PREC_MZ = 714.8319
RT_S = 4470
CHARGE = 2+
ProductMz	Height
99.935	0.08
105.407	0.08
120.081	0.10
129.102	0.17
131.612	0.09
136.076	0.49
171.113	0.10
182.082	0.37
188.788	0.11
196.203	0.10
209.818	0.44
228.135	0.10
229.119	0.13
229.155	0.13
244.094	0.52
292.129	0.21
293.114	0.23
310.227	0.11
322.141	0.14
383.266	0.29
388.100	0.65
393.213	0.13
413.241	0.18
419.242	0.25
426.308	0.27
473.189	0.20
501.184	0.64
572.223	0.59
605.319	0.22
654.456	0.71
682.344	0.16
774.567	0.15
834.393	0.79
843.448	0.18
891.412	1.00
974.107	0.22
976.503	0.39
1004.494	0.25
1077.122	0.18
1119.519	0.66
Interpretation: RVYWNDGLDQY
Est. probability: 0.99
Molecular formula: C65H89N17O20
Matched intensity: 41%
Source protein: Bifunctional 3'-phosphoadenosine 5'-phosphosulfate synthase 1 (PAPSS1, O43252)
Stretches of unproven order: R1-Y3, N5-D6
Assigned peaks: {"b7": 891.412, "b6": 834.393, "b9": 1119.519, "imm Y": 136.076, "a8": 976.503, "y1": 182.082, "b3": 419.242, "b8": 1004.494, "y2-17": 293.114, "b4": 605.319, "y2-18": 292.129}

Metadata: Species: Homo sapiens. Survey of the MHC class I immunopeptidome of primary high-grade serous ovarian cancer tumors to find tumor-specific antigens, including those from non-exonic and aberrantly expressed sequences. Each tumor was analysed separately, with some tumors injected twice; there are no treatment or control groups. Experimental condition: material: ovarian tumor tissue; clinical group: high-grade serous ovarian carcinoma; extract: MHC class I immunoprecipitated peptides (W6/32). Take into account that no protease digestion was applied to these peptides. The peptides were measured on Q Exactive HF.